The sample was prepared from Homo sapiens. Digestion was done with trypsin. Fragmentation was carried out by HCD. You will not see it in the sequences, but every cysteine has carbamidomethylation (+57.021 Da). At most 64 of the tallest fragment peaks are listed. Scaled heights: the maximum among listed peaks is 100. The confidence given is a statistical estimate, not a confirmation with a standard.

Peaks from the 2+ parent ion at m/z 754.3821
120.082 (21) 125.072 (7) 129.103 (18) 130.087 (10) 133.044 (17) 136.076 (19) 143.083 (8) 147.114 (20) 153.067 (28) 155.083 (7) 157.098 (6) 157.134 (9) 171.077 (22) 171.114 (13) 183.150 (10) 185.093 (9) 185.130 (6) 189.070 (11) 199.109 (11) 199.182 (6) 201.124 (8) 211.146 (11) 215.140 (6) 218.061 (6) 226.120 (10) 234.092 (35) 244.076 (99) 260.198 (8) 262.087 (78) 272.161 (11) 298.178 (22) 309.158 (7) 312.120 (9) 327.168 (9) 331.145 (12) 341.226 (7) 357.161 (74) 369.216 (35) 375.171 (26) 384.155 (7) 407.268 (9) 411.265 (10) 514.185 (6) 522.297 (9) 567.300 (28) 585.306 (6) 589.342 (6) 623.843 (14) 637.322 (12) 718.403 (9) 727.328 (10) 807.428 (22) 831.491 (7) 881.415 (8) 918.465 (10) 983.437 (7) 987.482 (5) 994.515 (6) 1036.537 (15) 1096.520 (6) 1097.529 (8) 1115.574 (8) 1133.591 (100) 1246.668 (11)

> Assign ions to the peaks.
147.114 -> y1 +K, 260.198 -> y2 +L, 407.268 -> y3 +F, 522.297 -> y4 +D, 637.322 -> y5 +D, 807.428 -> y7 +GI, 1036.537 -> y9 +TQ, 1133.591 -> y10 +P, 567.300 -> y10++, 1246.668 -> y11 +L, 623.843 -> y11++, 262.087 -> b2 +CT, 375.171 -> b3 +L, 129.103 -> y1-H2O, 130.087 -> y1-NH3, 918.465 -> y8-NH3, 1115.574 -> y10-H2O, 244.076 -> b2-H2O, 357.161 -> b3-H2O, 133.044 -> a1, 234.092 -> a2, 171.114 -> int. GI, 183.150 -> int. LP-CO, 199.109 -> int. PT, 211.146 -> int. LP, 215.140 -> int. TL, 309.158 -> int. PTQ-H2O, 327.168 -> int. PTQ, 120.082 -> imm(F)

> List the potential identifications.
CTLPTQGIDDFLK (99%)

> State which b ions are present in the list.
b2 and b3.

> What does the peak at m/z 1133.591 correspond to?
The signal at m/z 1133.591 corresponds to y10, namely the last 10 residues (PTQGIDDFLK), charge 1+.

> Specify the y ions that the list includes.
y1, y2, y3, y4, y5, y7, y9, y10 and y11.

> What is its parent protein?
Cytochrome P450 4F11 (CYP4F11, Q9HBI6), residues 276 to 288.